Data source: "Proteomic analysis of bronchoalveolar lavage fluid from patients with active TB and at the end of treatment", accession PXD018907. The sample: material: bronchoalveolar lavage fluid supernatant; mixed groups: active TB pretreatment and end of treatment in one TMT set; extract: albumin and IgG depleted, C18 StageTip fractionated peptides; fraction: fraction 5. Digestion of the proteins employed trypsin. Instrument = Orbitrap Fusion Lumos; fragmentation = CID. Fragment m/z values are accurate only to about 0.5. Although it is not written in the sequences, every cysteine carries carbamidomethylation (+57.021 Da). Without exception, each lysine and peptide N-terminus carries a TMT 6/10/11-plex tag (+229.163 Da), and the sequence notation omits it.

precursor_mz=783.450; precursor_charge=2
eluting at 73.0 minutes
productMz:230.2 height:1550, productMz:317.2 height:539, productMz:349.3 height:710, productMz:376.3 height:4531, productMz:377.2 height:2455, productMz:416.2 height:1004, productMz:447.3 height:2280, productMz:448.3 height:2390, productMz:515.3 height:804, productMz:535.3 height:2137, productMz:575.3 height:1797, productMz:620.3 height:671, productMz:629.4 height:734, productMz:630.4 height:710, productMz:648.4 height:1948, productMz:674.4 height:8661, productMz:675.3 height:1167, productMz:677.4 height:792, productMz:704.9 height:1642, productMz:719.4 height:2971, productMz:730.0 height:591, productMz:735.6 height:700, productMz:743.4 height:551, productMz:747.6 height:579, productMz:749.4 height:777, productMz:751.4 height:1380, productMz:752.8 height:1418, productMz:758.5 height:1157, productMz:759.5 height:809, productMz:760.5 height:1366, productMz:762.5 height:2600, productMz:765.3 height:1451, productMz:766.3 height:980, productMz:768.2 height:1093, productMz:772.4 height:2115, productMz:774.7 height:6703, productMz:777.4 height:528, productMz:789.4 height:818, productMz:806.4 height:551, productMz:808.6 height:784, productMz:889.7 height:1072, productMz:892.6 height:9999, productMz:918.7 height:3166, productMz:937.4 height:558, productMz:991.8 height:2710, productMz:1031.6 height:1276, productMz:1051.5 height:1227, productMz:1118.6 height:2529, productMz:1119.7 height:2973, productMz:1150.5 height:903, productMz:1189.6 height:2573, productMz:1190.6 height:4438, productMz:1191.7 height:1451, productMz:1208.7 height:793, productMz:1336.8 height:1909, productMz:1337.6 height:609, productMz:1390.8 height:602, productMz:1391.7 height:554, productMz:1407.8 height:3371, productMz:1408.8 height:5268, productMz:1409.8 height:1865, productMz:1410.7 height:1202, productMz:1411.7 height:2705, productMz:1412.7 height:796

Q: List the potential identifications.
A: FASLEDVQAK
Certainty: 99%
Also possible: none in contention

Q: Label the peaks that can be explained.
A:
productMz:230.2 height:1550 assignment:?, productMz:317.2 height:539 assignment:?, productMz:349.3 height:710 assignment:a1, productMz:376.3 height:4531 assignment:y1, productMz:377.2 height:2455 assignment:b1, productMz:416.2 height:1004 assignment:?, productMz:447.3 height:2280 assignment:y2, productMz:448.3 height:2390 assignment:b2, productMz:515.3 height:804 assignment:?, productMz:535.3 height:2137 assignment:b3, productMz:575.3 height:1797 assignment:y3, productMz:620.3 height:671 assignment:a4, productMz:629.4 height:734 assignment:?, productMz:630.4 height:710 assignment:?, productMz:648.4 height:1948 assignment:b4, productMz:674.4 height:8661 assignment:y4, productMz:675.3 height:1167 assignment:y4 iso1, productMz:677.4 height:792 assignment:?, productMz:704.9 height:1642 assignment:?, productMz:719.4 height:2971 assignment:?, productMz:730.0 height:591 assignment:?, productMz:735.6 height:700 assignment:?, productMz:743.4 height:551 assignment:?, productMz:747.6 height:579 assignment:?, productMz:749.4 height:777 assignment:a5, productMz:751.4 height:1380 assignment:?, productMz:752.8 height:1418 assignment:?, productMz:758.5 height:1157 assignment:?, productMz:759.5 height:809 assignment:?, productMz:760.5 height:1366 assignment:?, productMz:762.5 height:2600 assignment:?, productMz:765.3 height:1451 assignment:?, productMz:766.3 height:980 assignment:?, productMz:768.2 height:1093 assignment:?, productMz:772.4 height:2115 assignment:y5-NH3, productMz:774.7 height:6703 assignment:prec-H2O++, productMz:777.4 height:528 assignment:b5, productMz:789.4 height:818 assignment:y5, productMz:806.4 height:551 assignment:?, productMz:808.6 height:784 assignment:?, productMz:889.7 height:1072 assignment:?, productMz:892.6 height:9999 assignment:b6, productMz:918.7 height:3166 assignment:y6, productMz:937.4 height:558 assignment:?, productMz:991.8 height:2710 assignment:?, productMz:1031.6 height:1276 assignment:y7, productMz:1051.5 height:1227 assignment:?, productMz:1118.6 height:2529 assignment:y8, productMz:1119.7 height:2973 assignment:b8, productMz:1150.5 height:903 assignment:?, productMz:1189.6 height:2573 assignment:y9, productMz:1190.6 height:4438 assignment:b9, productMz:1191.7 height:1451 assignment:b9 iso1, productMz:1208.7 height:793 assignment:?, productMz:1336.8 height:1909 assignment:?, productMz:1337.6 height:609 assignment:?, productMz:1390.8 height:602 assignment:?, productMz:1391.7 height:554 assignment:?, productMz:1407.8 height:3371 assignment:?, productMz:1408.8 height:5268 assignment:?, productMz:1409.8 height:1865 assignment:?, productMz:1410.7 height:1202 assignment:?, productMz:1411.7 height:2705 assignment:?, productMz:1412.7 height:796 assignment:?